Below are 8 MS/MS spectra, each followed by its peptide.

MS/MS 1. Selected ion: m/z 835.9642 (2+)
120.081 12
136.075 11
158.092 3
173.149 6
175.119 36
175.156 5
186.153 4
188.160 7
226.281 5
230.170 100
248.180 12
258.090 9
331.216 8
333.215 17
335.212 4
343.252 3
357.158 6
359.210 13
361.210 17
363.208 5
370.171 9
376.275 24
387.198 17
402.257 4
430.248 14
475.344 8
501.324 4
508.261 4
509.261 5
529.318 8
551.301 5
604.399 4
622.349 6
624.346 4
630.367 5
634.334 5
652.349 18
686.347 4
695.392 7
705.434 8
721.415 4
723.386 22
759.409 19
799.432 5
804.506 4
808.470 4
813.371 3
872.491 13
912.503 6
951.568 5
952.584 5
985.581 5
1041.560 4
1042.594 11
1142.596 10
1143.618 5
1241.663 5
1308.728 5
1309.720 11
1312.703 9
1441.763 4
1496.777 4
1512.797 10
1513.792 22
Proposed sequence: [+229.1629]-EAVTEILGIEPDR
ID confidence: firm
Not ruled out: n/a
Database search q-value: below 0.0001
Order taken from the database: I9-E10, P11-D12
Fragment matches:
120.081 12 ?
136.075 11 ?
158.092 3 y1-NH3
173.149 6 ?
175.119 36 y1
175.156 5 ?
186.153 4 ?
188.160 7 ?
226.281 5 ?
230.170 100 tag ion
248.180 12 ?
258.090 9 ?
331.216 8 a1
333.215 17 ?
335.212 4 ?
343.252 3 ?
357.158 6 ?
359.210 13 b1
361.210 17 ?
363.208 5 ?
370.171 9 y3-NH3
376.275 24 ?
387.198 17 y3
402.257 4 a2
430.248 14 b2
475.344 8 ?
501.324 4 a3
508.261 4 ?
509.261 5 ?
529.318 8 b3
551.301 5 ?
604.399 4 ?
622.349 6 ?
624.346 4 ?
630.367 5 b4
634.334 5 ?
652.349 18 ?
686.347 4 y6
695.392 7 ?
705.434 8 ?
721.415 4 ?
723.386 22 ?
759.409 19 b5
799.432 5 y7
804.506 4 ?
808.470 4 ?
813.371 3 ?
872.491 13 b6
912.503 6 y8
951.568 5 ?
952.584 5 ?
985.581 5 b7
1041.560 4 y9
1042.594 11 b8
1142.596 10 y10
1143.618 5 ?
1241.663 5 y11
1308.728 5 ?
1309.720 11 ?
1312.703 9 y12
1441.763 4 ?
1496.777 4 b12
1512.797 10 ?
1513.792 22 ?

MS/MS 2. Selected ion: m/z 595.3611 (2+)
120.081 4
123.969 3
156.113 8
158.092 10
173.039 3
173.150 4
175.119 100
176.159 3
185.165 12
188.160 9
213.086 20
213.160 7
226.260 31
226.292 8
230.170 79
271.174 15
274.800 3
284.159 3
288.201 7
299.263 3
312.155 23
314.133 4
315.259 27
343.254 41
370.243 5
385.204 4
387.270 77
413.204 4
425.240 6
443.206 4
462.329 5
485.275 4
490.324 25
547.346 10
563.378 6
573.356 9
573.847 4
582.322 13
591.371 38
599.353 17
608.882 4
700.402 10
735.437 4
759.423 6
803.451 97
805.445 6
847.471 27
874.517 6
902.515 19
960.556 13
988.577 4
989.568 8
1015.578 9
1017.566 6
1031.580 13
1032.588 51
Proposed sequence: [+229.1629]-LFTPDVIR
ID confidence: firm
Not ruled out: n/a
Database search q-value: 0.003
Order taken from the database: P4-D5
Fragment matches:
120.081 4 F immonium
123.969 3 ?
156.113 8 ?
158.092 10 y1-NH3
173.039 3 ?
173.150 4 ?
175.119 100 y1
176.159 3 ?
185.165 12 internal-VI-CO
188.160 9 ?
213.086 20 internal-PD
213.160 7 internal-VI
226.260 31 ?
226.292 8 ?
230.170 79 tag ion
271.174 15 y2-NH3
274.800 3 ?
284.159 3 ?
288.201 7 y2
299.263 3 ?
312.155 23 internal-PDV
314.133 4 internal-TPD
315.259 27 a1
343.254 41 b1
370.243 5 y3-NH3
385.204 4 ?
387.270 77 y3
413.204 4 internal-TPDV
425.240 6 internal-PDVI
443.206 4 ?
462.329 5 a2
485.275 4 y4-NH3
490.324 25 b2
547.346 10 ?
563.378 6 a3
573.356 9 b3-H2O
573.847 4 ?
582.322 13 y5-NH3
591.371 38 b3
599.353 17 y5
608.882 4 ?
700.402 10 y6
735.437 4 ?
759.423 6 ?
803.451 97 b5
805.445 6 ?
847.471 27 y7
874.517 6 ?
902.515 19 b6
960.556 13 ?
988.577 4 ?
989.568 8 ?
1015.578 9 ?
1017.566 6 ?
1031.580 13 ?
1032.588 51 ?

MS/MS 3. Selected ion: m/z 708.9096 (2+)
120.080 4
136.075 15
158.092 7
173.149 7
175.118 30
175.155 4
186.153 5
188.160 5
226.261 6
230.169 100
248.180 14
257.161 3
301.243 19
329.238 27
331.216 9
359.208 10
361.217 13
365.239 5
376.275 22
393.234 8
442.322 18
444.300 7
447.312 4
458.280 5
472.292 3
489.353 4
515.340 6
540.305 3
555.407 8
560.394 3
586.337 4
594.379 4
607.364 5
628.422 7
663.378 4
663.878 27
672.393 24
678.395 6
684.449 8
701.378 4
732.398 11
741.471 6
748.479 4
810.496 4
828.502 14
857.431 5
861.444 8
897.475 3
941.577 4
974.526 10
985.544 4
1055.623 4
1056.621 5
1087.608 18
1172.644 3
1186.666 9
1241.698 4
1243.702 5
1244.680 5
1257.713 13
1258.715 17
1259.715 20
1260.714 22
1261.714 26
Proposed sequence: [+229.1629]-YFETSALK[+229.1629]
ID confidence: good
Not ruled out: n/a
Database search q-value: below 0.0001
Order taken from the database: T4-S5
Fragment matches:
120.080 4 F immonium
136.075 15 Y immonium
158.092 7 ?
173.149 7 ?
175.118 30 ?
175.155 4 ?
186.153 5 ?
188.160 5 ?
226.261 6 ?
230.169 100 tag ion
248.180 14 ?
257.161 3 ?
301.243 19 ?
329.238 27 ?
331.216 9 ?
359.208 10 ?
361.217 13 ?
365.239 5 a1
376.275 22 y1
393.234 8 b1
442.322 18 ?
444.300 7 ?
447.312 4 ?
458.280 5 ?
472.292 3 ?
489.353 4 y2
515.340 6 ?
540.305 3 b2
555.407 8 ?
560.394 3 y3
586.337 4 ?
594.379 4 ?
607.364 5 ?
628.422 7 ?
663.378 4 ?
663.878 27 ?
672.393 24 ?
678.395 6 ?
684.449 8 ?
701.378 4 ?
732.398 11 ?
741.471 6 ?
748.479 4 y5
810.496 4 ?
828.502 14 ?
857.431 5 b5
861.444 8 ?
897.475 3 ?
941.577 4 ?
974.526 10 ?
985.544 4 ?
1055.623 4 ?
1056.621 5 ?
1087.608 18 ?
1172.644 3 ?
1186.666 9 ?
1241.698 4 ?
1243.702 5 ?
1244.680 5 ?
1257.713 13 ?
1258.715 17 ?
1259.715 20 ?
1260.714 22 ?
1261.714 26 ?

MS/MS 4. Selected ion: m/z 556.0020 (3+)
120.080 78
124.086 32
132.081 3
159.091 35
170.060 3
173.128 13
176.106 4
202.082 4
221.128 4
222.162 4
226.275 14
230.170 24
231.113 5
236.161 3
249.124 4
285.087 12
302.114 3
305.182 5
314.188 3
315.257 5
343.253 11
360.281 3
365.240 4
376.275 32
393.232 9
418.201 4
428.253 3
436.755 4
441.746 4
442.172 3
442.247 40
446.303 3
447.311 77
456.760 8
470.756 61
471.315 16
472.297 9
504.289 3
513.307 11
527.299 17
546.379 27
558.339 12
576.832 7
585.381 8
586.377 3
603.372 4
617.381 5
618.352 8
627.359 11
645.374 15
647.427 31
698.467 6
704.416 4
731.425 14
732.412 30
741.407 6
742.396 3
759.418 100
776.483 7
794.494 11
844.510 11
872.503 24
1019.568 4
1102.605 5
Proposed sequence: [+229.1629]-LQSSNIFTVAK[+229.1629]
ID confidence: firm
Not ruled out: n/a
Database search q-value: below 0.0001
Order taken from the database: none
Fragment matches:
120.080 78 F immonium
124.086 32 ?
132.081 3 ?
159.091 35 ?
170.060 3 ?
173.128 13 ?
176.106 4 ?
202.082 4 internal-SN
221.128 4 internal-FT-CO
222.162 4 ?
226.275 14 ?
230.170 24 tag ion
231.113 5 internal-FT-H2O
236.161 3 ?
249.124 4 internal-FT
285.087 12 ?
302.114 3 ?
305.182 5 ?
314.188 3 ?
315.257 5 a1
343.253 11 b1
360.281 3 ?
365.240 4 ?
376.275 32 y1
393.232 9 ?
418.201 4 ?
428.253 3 ?
436.755 4 ?
441.746 4 ?
442.172 3 ?
442.247 40 ?
446.303 3 ?
447.311 77 y2
456.760 8 ?
470.756 61 ?
471.315 16 b2
472.297 9 ?
504.289 3 ?
513.307 11 ?
527.299 17 ?
546.379 27 y3
558.339 12 b3
576.832 7 ?
585.381 8 ?
586.377 3 ?
603.372 4 ?
617.381 5 a4
618.352 8 ?
627.359 11 b4-H2O
645.374 15 b4
647.427 31 y4
698.467 6 ?
704.416 4 ?
731.425 14 a5
732.412 30 ?
741.407 6 b5-H2O
742.396 3 b5-NH3
759.418 100 b5
776.483 7 y5-H2O
794.494 11 y5
844.510 11 a6
872.503 24 b6
1019.568 4 b7
1102.605 5 b8-H2O

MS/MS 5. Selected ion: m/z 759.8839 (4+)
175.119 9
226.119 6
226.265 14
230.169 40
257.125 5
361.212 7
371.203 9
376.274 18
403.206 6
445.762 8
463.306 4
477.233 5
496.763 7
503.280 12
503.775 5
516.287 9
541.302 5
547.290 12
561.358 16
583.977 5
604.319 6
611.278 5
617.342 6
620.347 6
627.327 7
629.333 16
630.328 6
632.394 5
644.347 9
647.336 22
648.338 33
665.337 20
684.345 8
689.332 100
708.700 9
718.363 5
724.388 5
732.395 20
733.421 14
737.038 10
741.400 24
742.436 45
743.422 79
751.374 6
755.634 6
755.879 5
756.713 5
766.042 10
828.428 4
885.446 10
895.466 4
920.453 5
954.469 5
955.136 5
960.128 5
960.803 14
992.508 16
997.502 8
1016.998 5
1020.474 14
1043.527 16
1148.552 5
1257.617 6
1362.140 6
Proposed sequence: [+229.1629]-GMK[+229.1629]DDK[+229.1629]EEEEDGTGSPQLNNR
ID confidence: firm
Not ruled out: n/a
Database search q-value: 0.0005
Order taken from the database: G1-D4, K6-E9, E10-D11
Fragment matches:
175.119 9 y1
226.119 6 ?
226.265 14 ?
230.169 40 tag ion
257.125 5 ?
361.212 7 ?
371.203 9 y6 2+
376.274 18 ?
403.206 6 y3
445.762 8 b4 2+
463.306 4 ?
477.233 5 ?
496.763 7 ?
503.280 12 b5 2+
503.775 5 ?
516.287 9 y4
541.302 5 ?
547.290 12 ?
561.358 16 ?
583.977 5 b9 3+
604.319 6 ?
611.278 5 ?
617.342 6 ?
620.347 6 ?
627.327 7 y5-NH3
629.333 16 ?
630.328 6 ?
632.394 5 ?
644.347 9 y5
647.336 22 ?
648.338 33 ?
665.337 20 b11 3+
684.345 8 b12 3+
689.332 100 ?
708.700 9 ?
718.363 5 ?
724.388 5 y6-NH3
732.395 20 ?
733.421 14 ?
737.038 10 b14 3+
741.400 24 y6
742.436 45 ?
743.422 79 ?
751.374 6 ?
755.634 6 precursor-NH3 4+
755.879 5 precursor-NH3 4+ iso1
756.713 5 ?
766.042 10 b15 3+
828.428 4 y7
885.446 10 y8
895.466 4 ?
920.453 5 ?
954.469 5 ?
955.136 5 ?
960.128 5 ?
960.803 14 ?
992.508 16 ?
997.502 8 b11 2+
1016.998 5 b12-H2O 2+
1020.474 14 ?
1043.527 16 y10
1148.552 5 b15 2+
1257.617 6 ?
1362.140 6 ?

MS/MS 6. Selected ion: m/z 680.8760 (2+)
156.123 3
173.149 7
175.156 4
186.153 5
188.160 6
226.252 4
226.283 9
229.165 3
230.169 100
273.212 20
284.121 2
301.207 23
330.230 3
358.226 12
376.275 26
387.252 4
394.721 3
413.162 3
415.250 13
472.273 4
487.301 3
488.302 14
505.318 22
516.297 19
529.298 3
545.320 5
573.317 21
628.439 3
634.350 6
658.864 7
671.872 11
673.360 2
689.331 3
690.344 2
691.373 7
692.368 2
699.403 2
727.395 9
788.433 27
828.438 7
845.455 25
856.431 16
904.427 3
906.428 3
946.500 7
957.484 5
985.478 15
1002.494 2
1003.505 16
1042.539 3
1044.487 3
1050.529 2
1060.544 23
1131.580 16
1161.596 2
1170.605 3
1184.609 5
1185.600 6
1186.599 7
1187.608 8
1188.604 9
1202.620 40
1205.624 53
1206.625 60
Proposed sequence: [+229.1629]-AGGTGPGEEK[+229.1629]
ID confidence: firm
Not ruled out: n/a
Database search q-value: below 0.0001
Order taken from the database: none
Fragment matches:
156.123 3 ?
173.149 7 ?
175.156 4 ?
186.153 5 ?
188.160 6 ?
226.252 4 ?
226.283 9 ?
229.165 3 ?
230.169 100 tag ion
273.212 20 a1
284.121 2 internal-PGE
301.207 23 b1
330.230 3 a2
358.226 12 b2
376.275 26 y1
387.252 4 a3
394.721 3 y5 2+
413.162 3 internal-PGEE
415.250 13 b3
472.273 4 ?
487.301 3 y2-H2O
488.302 14 a4
505.318 22 y2
516.297 19 b4
529.298 3 ?
545.320 5 a5
573.317 21 b5
628.439 3 ?
634.350 6 ?
658.864 7 ?
671.872 11 precursor-H2O 2+
673.360 2 ?
689.331 3 ?
690.344 2 ?
691.373 7 y4
692.368 2 ?
699.403 2 ?
727.395 9 b7
788.433 27 y5
828.438 7 a8
845.455 25 y6
856.431 16 b8
904.427 3 ?
906.428 3 ?
946.500 7 y7
957.484 5 a9
985.478 15 b9
1002.494 2 ?
1003.505 16 ?
1042.539 3 y9-H2O
1044.487 3 ?
1050.529 2 ?
1060.544 23 y9
1131.580 16 ?
1161.596 2 ?
1170.605 3 ?
1184.609 5 ?
1185.600 6 ?
1186.599 7 ?
1187.608 8 ?
1188.604 9 ?
1202.620 40 ?
1205.624 53 ?
1206.625 60 ?

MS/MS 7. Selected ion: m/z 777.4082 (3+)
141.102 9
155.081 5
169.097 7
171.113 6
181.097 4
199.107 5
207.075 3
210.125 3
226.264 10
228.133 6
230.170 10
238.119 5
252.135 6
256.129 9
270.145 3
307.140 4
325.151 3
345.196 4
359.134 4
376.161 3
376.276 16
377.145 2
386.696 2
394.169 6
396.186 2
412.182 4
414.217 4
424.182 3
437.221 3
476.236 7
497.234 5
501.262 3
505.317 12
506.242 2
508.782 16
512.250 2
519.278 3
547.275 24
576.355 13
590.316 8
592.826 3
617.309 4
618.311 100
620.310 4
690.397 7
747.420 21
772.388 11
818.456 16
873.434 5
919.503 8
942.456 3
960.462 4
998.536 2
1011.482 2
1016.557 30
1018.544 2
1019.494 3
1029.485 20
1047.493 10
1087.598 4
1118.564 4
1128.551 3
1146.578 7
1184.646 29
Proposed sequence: [+229.1629]-DMAAPGTSSVPAPTAGNAEK[+229.1629]
ID confidence: firm
Not ruled out: n/a
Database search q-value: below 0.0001
Order taken from the database: P5-G6
Fragment matches:
141.102 9 internal-AP-CO
155.081 5 internal-PG
169.097 7 internal-AP
171.113 6 internal-PT-CO
181.097 4 internal-PT-H2O
199.107 5 internal-PT
207.075 3 ?
210.125 3 ?
226.264 10 ?
228.133 6 ?
230.170 10 tag ion
238.119 5 internal-PGT-H2O
252.135 6 internal-APT-H2O
256.129 9 internal-PGT
270.145 3 internal-APT
307.140 4 ?
325.151 3 ?
345.196 4 b1
359.134 4 ?
376.161 3 ?
376.276 16 y1
377.145 2 ?
386.696 2 ?
394.169 6 ?
396.186 2 ?
412.182 4 ?
414.217 4 ?
424.182 3 ?
437.221 3 ?
476.236 7 b2
497.234 5 ?
501.262 3 ?
505.317 12 y2
506.242 2 ?
508.782 16 y8 2+
512.250 2 ?
519.278 3 a3
547.275 24 b3
576.355 13 y3
590.316 8 a4
592.826 3 y10 2+
617.309 4 ?
618.311 100 b4
620.310 4 ?
690.397 7 y4
747.420 21 y5
772.388 11 b6
818.456 16 y6
873.434 5 b7
919.503 8 y7
942.456 3 b8-H2O
960.462 4 b8
998.536 2 ?
1011.482 2 ?
1016.557 30 y8
1018.544 2 ?
1019.494 3 ?
1029.485 20 b9-H2O
1047.493 10 b9
1087.598 4 y9
1118.564 4 ?
1128.551 3 b10-H2O
1146.578 7 ?
1184.646 29 y10

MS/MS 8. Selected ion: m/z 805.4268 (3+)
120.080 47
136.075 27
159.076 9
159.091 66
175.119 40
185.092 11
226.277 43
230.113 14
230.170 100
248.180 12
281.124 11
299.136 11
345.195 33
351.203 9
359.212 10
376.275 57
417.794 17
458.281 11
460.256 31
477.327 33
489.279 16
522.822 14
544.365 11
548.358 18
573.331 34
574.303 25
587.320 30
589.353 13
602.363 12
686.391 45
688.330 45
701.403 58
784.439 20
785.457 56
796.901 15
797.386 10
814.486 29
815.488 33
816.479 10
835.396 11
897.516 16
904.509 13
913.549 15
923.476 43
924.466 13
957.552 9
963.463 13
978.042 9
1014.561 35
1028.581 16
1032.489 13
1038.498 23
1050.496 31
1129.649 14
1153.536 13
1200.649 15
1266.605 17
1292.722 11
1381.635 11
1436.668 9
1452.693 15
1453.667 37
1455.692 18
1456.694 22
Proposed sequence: [+229.1629]-EVEVVPSNMWGGQGLLGASVR
ID confidence: firm
Not ruled out: n/a
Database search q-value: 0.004
Order taken from the database: P6-M9, G12-L15, G17-V20
Fragment matches:
120.080 47 ?
136.075 27 ?
159.076 9 ?
159.091 66 W immonium
175.119 40 y1
185.092 11 ?
226.277 43 ?
230.113 14 ?
230.170 100 tag ion
248.180 12 ?
281.124 11 internal-PSN-H2O
299.136 11 internal-PSN
345.195 33 ?
351.203 9 ?
359.212 10 b1
376.275 57 ?
417.794 17 ?
458.281 11 b2
460.256 31 ?
477.327 33 ?
489.279 16 y5
522.822 14 ?
544.365 11 ?
548.358 18 ?
573.331 34 ?
574.303 25 ?
587.320 30 b3
589.353 13 ?
602.363 12 y6
686.391 45 b4
688.330 45 ?
701.403 58 ?
784.439 20 ?
785.457 56 b5
796.901 15 ?
797.386 10 ?
814.486 29 ?
815.488 33 ?
816.479 10 ?
835.396 11 ?
897.516 16 ?
904.509 13 ?
913.549 15 ?
923.476 43 ?
924.466 13 ?
957.552 9 y10
963.463 13 ?
978.042 9 ?
1014.561 35 y11
1028.581 16 ?
1032.489 13 ?
1038.498 23 ?
1050.496 31 ?
1129.649 14 ?
1153.536 13 ?
1200.649 15 y12
1266.605 17 ?
1292.722 11 ?
1381.635 11 ?
1436.668 9 ?
1452.693 15 ?
1453.667 37 ?
1455.692 18 ?
1456.694 22 ?

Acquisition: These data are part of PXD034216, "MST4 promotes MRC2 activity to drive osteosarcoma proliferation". This sample is of Homo sapiens origin. Sample details: strain: SaOS-2; material: osteosarcoma cells; tmt mix: MST4 overexpression and empty vector control, three replicates each. Enzyme: trypsin. The mass spectrometer used was Orbitrap Fusion, with HCD as the fragmentation method.